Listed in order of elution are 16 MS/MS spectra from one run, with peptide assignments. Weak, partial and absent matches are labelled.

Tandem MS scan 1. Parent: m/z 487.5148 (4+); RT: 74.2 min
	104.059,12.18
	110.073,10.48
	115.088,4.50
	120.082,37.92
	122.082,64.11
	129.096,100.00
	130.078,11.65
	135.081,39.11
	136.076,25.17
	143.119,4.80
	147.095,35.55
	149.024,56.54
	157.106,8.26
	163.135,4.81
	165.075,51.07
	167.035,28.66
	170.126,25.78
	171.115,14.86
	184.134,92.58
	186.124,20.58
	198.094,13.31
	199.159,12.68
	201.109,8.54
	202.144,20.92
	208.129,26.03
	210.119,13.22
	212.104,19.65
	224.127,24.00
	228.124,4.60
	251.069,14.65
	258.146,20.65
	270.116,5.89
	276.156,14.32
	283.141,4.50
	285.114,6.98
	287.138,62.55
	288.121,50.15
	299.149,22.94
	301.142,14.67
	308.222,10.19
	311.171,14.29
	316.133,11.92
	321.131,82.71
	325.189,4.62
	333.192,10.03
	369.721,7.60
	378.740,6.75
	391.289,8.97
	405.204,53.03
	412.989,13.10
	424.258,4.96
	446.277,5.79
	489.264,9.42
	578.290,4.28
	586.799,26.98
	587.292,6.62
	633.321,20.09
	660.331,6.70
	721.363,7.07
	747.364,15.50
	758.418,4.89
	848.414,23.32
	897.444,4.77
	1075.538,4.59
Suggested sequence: QSILGKFPNITNGGKDEK picked at isotope +1, 90%
Intensity explained: 14%; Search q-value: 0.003
What each peak is:
mz,ion
120.082,immonium F
258.146,y2-H2O
276.156,y2
311.171,b3-H2O
424.258,b4-H2O
578.290,y11-NH3 2+
586.799,y11 2+
633.321,y6
660.331,y12 2+
747.364,y7
848.414,y8
1075.538,y10

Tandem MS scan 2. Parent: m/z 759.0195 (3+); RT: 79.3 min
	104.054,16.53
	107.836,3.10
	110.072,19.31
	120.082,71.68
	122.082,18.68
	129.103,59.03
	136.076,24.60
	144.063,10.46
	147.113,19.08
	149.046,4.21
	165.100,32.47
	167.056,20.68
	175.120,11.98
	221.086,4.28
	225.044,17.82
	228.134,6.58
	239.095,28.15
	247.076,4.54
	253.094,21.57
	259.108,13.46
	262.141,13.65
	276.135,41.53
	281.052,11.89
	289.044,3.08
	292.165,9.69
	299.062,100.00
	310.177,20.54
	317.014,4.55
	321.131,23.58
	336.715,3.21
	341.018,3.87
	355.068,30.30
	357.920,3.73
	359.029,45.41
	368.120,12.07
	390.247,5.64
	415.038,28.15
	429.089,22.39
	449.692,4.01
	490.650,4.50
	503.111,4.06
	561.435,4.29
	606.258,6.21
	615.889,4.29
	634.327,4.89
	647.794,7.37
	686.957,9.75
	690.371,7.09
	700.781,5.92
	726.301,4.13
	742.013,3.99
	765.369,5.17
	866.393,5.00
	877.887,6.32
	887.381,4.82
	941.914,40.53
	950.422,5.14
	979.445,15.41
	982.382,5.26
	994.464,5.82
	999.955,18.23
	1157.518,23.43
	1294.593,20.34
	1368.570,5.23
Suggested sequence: FQVQQCFVHYQTMEDSKR picked at isotope +1, 99%
Intensity explained: 34%; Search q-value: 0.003
What each peak is:
mz,ion
104.054,immonium M
110.072,immonium H
120.082,immonium F
136.076,immonium Y
175.120,y1
259.108,b2-NH3
276.135,b2
390.247,y3
634.327,y5
647.794,y10 2+
765.369,y6
866.393,y7
877.887,y14-NH3 2+
941.914,y15-NH3 2+
950.422,y15 2+
994.464,y8
999.955,y16 2+
1157.518,y9
1294.593,y10

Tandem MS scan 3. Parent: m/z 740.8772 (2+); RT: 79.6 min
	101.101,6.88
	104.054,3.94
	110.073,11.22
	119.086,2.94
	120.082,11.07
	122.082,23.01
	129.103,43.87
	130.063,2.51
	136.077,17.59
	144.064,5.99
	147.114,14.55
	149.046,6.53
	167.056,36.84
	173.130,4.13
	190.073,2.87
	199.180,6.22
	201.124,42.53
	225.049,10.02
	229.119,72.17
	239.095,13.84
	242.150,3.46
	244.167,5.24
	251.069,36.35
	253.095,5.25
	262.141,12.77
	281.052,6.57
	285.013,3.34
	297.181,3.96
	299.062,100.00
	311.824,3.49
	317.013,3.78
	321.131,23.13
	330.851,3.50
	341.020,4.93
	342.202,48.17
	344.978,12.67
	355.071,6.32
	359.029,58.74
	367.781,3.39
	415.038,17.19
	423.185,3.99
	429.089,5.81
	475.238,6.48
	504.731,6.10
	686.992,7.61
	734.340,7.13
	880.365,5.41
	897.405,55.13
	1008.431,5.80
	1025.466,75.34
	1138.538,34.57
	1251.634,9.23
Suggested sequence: DLLIQYCRPQCK picked at isotope +1, 99%
Intensity explained: 48%; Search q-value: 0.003
What each peak is:
mz,ion
129.103,y1-H2O
136.077,immonium Y
147.114,y1
201.124,a2
229.119,b2
242.150,int. IQ
342.202,b3
475.238,y4
504.731,y8-NH3 2+
734.340,y6
880.365,y7-NH3
897.405,y7
1008.431,y8-NH3
1025.466,y8
1138.538,y9
1251.634,y10

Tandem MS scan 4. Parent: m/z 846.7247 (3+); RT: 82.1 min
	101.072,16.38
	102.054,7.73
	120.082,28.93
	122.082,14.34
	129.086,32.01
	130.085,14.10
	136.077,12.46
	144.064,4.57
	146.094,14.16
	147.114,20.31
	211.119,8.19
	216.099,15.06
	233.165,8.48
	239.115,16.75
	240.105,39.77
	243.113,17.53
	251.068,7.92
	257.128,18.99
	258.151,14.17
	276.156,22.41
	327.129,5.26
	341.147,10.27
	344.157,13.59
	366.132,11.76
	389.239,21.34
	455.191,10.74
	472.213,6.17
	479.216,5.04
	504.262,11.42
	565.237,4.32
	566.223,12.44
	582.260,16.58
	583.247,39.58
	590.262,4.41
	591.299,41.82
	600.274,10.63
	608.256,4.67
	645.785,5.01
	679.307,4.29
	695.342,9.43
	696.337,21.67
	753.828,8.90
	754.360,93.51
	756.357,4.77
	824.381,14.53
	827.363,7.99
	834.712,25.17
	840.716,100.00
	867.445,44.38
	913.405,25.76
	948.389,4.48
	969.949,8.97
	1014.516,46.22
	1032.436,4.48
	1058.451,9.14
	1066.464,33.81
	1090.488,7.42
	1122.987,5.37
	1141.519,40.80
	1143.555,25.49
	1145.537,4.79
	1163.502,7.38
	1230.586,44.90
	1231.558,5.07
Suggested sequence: unassigned

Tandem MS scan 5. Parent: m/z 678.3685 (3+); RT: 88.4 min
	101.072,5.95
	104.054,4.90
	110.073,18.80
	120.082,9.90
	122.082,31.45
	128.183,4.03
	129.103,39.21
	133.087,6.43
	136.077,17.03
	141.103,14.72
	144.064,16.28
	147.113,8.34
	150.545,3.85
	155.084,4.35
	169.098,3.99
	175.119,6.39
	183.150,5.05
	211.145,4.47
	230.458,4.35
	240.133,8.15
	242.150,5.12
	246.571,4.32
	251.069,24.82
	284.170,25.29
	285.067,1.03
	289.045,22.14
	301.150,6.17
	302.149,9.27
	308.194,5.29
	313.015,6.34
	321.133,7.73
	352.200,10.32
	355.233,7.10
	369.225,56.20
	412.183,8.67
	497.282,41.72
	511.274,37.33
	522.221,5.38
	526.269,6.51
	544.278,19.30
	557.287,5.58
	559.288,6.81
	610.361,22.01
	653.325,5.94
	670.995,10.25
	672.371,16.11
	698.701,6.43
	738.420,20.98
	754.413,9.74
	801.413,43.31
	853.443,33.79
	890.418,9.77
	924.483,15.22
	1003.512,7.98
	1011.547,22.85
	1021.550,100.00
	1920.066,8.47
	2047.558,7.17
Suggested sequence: KEPGFLEPLPADQIQPPR picked at isotope +1, 99%
Intensity explained: 60%; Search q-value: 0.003
What each peak is:
mz,ion
101.072,immonium Q
120.082,immonium F
169.098,b3-H2O 2+
175.119,y1
183.150,int. PL-CO
211.145,int. PL
240.133,b2-H2O
242.150,int. QI
302.149,int. PGF
308.194,int. PLP
352.200,y3-NH3
369.225,y3
412.183,int. PADQ
497.282,y4
511.274,y9 2+
544.278,int. PGFLE
559.288,b5
610.361,y5
653.325,int. PADQIQ
672.371,b6
738.420,y6
801.413,b7
853.443,y7
924.483,y8
1003.512,y9-H2O
1011.547,b9
1021.550,y9

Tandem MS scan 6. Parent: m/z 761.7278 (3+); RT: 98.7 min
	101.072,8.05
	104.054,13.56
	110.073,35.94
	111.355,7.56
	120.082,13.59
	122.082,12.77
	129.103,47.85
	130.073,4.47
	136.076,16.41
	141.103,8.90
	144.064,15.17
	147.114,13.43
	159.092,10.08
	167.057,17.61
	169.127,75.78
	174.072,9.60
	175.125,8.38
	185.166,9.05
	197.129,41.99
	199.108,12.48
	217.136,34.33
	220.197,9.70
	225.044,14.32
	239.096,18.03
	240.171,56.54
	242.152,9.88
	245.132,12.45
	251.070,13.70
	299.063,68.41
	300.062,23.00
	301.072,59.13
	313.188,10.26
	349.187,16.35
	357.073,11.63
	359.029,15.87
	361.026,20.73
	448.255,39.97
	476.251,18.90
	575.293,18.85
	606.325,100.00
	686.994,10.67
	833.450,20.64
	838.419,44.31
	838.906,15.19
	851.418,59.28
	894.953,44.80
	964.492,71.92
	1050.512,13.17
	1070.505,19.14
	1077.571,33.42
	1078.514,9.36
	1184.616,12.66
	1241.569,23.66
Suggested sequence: EPAPVLPTVHYNMGGIPTNFK picked at isotope +1, 90%
Intensity explained: 35%; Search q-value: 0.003
What each peak is:
mz,ion
104.054,immonium M
110.073,immonium H
120.082,immonium F
129.103,y1-H2O
136.076,immonium Y
147.114,y1
199.108,a2
476.251,b5-H2O
606.325,y5
833.450,y8
838.419,y15 2+
894.953,y16 2+
964.492,y9
1078.514,y10

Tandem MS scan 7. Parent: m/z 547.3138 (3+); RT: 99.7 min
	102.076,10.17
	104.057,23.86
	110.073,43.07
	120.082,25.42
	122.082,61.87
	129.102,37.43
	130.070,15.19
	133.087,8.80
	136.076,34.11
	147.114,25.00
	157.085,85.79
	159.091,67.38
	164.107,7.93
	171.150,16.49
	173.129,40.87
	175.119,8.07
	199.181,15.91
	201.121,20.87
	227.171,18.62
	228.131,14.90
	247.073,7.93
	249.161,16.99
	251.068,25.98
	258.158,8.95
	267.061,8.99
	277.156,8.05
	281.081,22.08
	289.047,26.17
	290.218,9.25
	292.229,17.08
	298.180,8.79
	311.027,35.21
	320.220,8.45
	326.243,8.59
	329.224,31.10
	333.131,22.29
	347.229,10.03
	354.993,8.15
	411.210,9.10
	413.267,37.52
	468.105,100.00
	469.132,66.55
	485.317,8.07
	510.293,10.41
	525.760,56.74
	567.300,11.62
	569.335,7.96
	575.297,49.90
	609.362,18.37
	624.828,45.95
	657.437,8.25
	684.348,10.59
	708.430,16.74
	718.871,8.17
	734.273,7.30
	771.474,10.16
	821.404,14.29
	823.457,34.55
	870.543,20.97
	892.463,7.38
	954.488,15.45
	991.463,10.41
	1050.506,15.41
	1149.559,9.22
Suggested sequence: RKTVTVMDVVYSLK picked at isotope +1, 90%
Intensity explained: 13%; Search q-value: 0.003
What each peak is:
mz,ion
129.102,y1-H2O
136.076,immonium Y
147.114,y1
347.229,y3
485.317,b4
510.293,y4
609.362,y5
708.430,y6
823.457,y7

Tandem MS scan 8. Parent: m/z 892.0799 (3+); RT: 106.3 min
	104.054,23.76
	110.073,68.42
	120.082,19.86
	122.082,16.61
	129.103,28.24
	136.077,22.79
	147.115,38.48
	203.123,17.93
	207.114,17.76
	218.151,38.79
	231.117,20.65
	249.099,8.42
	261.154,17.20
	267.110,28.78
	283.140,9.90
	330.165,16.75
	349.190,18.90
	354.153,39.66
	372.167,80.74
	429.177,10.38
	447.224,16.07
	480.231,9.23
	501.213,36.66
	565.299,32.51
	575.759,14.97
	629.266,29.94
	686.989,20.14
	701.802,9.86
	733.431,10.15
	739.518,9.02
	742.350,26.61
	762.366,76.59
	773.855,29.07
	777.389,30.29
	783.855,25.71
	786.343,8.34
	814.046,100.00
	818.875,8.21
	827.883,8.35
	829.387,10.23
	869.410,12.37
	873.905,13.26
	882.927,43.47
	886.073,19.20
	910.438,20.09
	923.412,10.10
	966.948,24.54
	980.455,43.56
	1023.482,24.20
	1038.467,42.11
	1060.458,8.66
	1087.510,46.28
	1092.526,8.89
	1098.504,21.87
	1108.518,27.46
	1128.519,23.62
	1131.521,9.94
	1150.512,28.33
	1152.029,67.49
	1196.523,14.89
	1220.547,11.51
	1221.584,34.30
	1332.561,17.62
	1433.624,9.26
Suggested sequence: no confident match

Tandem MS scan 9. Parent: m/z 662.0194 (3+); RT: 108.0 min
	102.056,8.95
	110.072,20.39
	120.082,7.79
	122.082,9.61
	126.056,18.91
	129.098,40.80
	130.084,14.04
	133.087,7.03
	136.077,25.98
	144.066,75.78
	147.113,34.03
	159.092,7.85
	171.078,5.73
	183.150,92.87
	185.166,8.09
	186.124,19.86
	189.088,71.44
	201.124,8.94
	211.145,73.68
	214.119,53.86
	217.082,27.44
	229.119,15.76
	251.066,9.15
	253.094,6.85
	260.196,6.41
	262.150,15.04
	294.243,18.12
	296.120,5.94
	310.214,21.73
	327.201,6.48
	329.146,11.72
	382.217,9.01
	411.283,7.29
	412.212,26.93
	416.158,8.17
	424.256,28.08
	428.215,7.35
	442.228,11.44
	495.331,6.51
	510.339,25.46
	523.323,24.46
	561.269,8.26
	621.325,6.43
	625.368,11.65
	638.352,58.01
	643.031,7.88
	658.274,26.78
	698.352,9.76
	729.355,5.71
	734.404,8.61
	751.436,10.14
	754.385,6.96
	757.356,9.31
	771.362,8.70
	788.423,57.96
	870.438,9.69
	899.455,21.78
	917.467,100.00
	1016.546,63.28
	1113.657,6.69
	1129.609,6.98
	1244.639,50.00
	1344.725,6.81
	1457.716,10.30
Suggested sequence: DTPIVNVDLVEYDHLIK picked at isotope +1, 99%
Intensity explained: 51%; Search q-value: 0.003
What each peak is:
mz,ion
102.056,immonium E
110.072,immonium H
130.084,y1-NH3
136.077,immonium Y
147.113,y1
189.088,a2
217.082,b2
260.196,y2
296.120,b3-H2O
310.214,int. PIV
327.201,int. IVN
329.146,int. NVD
416.158,int. YDH
424.256,int. PIVN
428.215,int. VNVD
442.228,int. NVDL
510.339,y4
523.323,int. PIVNV
625.368,y5
638.352,int. PIVNVD
788.423,y6
899.455,y7-H2O
917.467,y7
1016.546,y8
1129.609,y9
1244.639,y10

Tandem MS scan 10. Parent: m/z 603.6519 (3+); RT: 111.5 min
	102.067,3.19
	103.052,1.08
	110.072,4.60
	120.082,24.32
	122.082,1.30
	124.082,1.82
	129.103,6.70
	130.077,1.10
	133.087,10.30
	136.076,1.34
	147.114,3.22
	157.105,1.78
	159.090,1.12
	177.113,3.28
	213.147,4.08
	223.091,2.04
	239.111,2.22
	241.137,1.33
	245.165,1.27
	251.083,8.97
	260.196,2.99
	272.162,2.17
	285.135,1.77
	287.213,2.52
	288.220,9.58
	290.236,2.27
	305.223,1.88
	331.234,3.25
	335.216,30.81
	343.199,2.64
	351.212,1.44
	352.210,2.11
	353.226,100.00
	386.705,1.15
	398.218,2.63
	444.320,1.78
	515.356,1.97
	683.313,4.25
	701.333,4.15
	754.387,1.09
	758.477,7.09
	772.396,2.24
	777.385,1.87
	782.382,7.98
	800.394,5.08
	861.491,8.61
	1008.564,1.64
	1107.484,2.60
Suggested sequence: LFHTDSVFCGVSALALK picked at isotope +1, 99%
Intensity explained: 33%; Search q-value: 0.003
What each peak is:
mz,ion
110.072,immonium H
120.082,immonium F
129.103,y1-H2O
147.114,y1
260.196,y2
272.162,int. SAL
331.234,y3
343.199,int. SALA
398.218,b3
444.320,y4
515.356,y5
683.313,b6-H2O
701.333,b6
758.477,y8
772.396,a7
782.382,b7-H2O
800.394,b7
861.491,y9
1008.564,y10
1107.484,b10

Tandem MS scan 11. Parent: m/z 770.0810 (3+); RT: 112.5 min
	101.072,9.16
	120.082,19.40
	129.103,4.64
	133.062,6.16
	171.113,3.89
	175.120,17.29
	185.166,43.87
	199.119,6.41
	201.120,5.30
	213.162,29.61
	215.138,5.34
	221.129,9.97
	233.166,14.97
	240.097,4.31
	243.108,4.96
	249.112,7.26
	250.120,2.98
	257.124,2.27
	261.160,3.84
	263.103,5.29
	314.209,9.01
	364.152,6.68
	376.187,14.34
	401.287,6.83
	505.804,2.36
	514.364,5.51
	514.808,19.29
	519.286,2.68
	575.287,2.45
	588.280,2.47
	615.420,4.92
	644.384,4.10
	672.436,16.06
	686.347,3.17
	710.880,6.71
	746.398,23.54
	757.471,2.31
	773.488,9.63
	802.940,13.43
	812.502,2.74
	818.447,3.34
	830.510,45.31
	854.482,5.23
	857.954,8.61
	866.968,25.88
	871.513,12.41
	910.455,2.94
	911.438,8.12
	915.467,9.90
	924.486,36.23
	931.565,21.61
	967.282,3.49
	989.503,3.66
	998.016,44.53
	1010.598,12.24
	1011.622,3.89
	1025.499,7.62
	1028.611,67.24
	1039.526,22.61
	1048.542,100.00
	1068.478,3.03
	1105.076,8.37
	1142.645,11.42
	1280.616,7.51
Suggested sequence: no reliable match

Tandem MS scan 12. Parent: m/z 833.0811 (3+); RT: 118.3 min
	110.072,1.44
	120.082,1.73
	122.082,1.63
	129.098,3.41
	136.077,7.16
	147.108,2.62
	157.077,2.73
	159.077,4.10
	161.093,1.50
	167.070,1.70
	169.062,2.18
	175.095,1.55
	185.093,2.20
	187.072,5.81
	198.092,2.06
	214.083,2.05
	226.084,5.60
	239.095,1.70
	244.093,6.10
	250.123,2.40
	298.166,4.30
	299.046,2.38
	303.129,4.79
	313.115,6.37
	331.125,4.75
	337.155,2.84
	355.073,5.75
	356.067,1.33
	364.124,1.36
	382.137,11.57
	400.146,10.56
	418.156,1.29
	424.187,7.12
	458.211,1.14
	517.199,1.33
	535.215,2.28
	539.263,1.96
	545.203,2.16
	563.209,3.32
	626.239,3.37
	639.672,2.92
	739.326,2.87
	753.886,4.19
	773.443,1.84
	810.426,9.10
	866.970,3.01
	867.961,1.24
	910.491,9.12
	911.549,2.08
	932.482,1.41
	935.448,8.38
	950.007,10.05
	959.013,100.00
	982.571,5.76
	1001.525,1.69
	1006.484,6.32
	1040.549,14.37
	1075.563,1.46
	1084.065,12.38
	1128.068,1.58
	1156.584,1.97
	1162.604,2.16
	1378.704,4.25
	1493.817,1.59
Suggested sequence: YDKNLNELQSNGQILSDLEFR picked at isotope +1, 25%; else YDKNLN[+0.9840]ELQSNGQILSDLEFR, 15%; else YDKN[+0.9840]LNELQSNGQILSDLEFR, 15%
The 1 Da shift has two readings: isotope or deamidation.
What each peak is (top candidate):
mz,ion
120.082,immonium F
136.077,immonium Y
753.886,y13 2+
810.426,y14 2+
1378.704,y12

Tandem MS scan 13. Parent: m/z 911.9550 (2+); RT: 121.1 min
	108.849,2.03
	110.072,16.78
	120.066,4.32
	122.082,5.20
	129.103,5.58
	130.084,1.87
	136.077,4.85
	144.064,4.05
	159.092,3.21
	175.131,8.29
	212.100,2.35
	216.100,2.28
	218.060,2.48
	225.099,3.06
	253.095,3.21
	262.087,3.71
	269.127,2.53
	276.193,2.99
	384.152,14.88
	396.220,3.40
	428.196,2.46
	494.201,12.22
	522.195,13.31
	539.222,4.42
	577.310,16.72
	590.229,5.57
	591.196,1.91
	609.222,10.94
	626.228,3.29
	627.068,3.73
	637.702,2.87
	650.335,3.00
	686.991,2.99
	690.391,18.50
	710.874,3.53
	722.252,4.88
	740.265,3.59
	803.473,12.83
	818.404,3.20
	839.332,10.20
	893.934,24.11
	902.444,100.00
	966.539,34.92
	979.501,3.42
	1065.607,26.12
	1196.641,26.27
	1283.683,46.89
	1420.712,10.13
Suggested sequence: QSADHSMVYILGTMLR picked at isotope +1, 99%
Intensity explained: 75%; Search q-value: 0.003
What each peak is:
mz,ion
110.072,immonium H
136.077,immonium Y
216.100,b2
225.099,int. HS
269.127,b3-H2O
384.152,b4-H2O
522.195,b5-NH3
539.222,b5
577.310,y5
609.222,b6-NH3
690.391,y6
710.874,y12 2+
740.265,b7-NH3
803.473,y7
839.332,b8-NH3
902.444,prec-H2O 2+
966.539,y8
1065.607,y9
1196.641,y10
1283.683,y11
1420.712,y12

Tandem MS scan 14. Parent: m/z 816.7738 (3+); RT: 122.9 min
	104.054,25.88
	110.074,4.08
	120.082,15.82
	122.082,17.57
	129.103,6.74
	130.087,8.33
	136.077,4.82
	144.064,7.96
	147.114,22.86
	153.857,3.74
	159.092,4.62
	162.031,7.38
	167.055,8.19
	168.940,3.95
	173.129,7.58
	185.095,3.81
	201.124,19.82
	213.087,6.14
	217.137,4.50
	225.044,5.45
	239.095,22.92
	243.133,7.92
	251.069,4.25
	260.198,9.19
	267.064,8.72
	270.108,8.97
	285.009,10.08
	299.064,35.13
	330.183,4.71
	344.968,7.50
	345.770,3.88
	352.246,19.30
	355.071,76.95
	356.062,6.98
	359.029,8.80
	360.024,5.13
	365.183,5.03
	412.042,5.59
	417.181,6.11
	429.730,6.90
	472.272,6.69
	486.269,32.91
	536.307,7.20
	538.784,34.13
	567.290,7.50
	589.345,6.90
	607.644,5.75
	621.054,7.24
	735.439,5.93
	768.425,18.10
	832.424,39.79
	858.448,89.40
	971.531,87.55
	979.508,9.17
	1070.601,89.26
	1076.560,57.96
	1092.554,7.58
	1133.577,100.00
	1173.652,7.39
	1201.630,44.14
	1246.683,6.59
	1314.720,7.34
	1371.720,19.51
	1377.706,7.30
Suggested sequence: SRVVFGPDLVMLGPDEQFTVIK picked at isotope +1, 99%
Intensity explained: 62%; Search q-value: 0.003
What each peak is:
mz,ion
104.054,immonium M
120.082,immonium F
129.103,y1-H2O
130.087,y1-NH3
147.114,y1
173.129,int. TV-CO
201.124,int. TV
213.087,int. PD
260.198,y2
270.108,int. GPD
429.730,b8 2+
486.269,b9 2+
538.784,y9 2+
567.290,y10 2+
589.345,b5
735.439,y6
858.448,b8
971.531,b9
979.508,y8
1070.601,b10
1076.560,y9
1133.577,y10
1201.630,b11
1314.720,b12
1377.706,y12

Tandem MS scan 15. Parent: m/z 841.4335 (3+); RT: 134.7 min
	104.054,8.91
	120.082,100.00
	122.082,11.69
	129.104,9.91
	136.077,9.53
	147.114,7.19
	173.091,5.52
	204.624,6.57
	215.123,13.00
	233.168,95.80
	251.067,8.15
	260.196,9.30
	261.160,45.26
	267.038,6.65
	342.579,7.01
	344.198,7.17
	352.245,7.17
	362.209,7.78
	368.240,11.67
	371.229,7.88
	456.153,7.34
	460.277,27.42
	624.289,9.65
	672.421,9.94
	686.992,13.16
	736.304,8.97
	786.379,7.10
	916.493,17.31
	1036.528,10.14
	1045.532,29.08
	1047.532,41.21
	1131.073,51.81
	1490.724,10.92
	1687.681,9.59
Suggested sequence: FLTAGGELNKNTDIMDEVLAELK picked at isotope +1, 90%
Intensity explained: 74%; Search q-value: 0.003
What each peak is:
mz,ion
104.054,immonium M
120.082,immonium F
129.104,y1-H2O
147.114,y1
173.091,int. TA
233.168,a2
260.196,y2
261.160,b2
344.198,b3-H2O
362.209,b3
371.229,y3-H2O
460.277,y4
672.421,y6
916.493,y8
1036.528,y19-NH3 2+
1047.532,y9
1131.073,y21 2+
1490.724,y13

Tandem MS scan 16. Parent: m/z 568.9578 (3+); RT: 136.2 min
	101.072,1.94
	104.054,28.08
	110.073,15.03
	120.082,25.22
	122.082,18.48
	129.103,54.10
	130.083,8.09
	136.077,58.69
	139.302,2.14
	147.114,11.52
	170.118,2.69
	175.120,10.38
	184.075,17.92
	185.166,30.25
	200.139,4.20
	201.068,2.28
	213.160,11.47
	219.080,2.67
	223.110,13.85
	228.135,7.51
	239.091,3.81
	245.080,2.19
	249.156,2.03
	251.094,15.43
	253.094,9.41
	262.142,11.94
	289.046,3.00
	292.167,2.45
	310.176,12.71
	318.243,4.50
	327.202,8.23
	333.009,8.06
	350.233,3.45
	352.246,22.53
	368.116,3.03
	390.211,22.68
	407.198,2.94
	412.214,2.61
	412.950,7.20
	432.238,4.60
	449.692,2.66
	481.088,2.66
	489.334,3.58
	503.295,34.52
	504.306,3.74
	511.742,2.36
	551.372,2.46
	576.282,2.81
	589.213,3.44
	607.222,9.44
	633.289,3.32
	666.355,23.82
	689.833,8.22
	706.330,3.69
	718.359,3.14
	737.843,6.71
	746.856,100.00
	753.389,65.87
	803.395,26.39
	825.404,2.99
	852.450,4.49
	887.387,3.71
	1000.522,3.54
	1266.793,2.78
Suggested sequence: VLNLDEFVSYLQSR with a sodium ion in place of a proton (+21.982 Da) (unlocalised), 90%
What each peak is:
mz,ion
101.072,immonium Q
120.082,immonium F
136.077,immonium Y
175.120,y1
185.166,a2
200.139,int. LN-CO
213.160,b2
228.135,int. LN
310.176,b3-NH3
327.202,b3
390.211,y3
503.295,y4
633.289,y10 2+
666.355,y5
689.833,y11 2+
706.330,b6
737.843,y12-H2O 2+
746.856,y12 2+
753.389,y6
803.395,y13 2+
852.450,y7

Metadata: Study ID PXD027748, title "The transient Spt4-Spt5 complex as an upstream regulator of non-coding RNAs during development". Species: Paramecium tetraurelia. Conditions of this sample: material: whole-cell extract; time: beginning of sexual cycle (meiosis); medium: WGP medium, then starved; extract: anti-FLAG immunoprecipitate. Protease for the digest: trypsin. What were the spectra measured on? Q Exactive.